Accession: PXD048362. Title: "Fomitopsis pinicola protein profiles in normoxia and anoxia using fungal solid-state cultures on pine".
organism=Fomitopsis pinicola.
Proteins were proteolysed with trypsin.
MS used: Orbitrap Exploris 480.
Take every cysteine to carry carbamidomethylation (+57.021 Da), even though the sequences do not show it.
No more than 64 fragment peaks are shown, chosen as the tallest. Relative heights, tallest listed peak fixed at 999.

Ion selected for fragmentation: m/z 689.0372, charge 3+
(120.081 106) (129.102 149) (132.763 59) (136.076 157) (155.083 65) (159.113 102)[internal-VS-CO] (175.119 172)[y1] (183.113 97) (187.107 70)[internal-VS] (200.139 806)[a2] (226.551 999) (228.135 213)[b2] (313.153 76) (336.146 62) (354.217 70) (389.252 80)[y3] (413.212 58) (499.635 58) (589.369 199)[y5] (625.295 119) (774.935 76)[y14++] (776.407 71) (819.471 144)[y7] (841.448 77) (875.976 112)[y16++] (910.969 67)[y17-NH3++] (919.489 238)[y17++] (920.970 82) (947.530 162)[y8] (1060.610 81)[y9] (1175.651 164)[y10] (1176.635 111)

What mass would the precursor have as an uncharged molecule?
That works out to 2064.090 Da: (m/z − 1.00728) × 3.

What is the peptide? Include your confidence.
NISTTTGSKDLQMVSITLR (99%)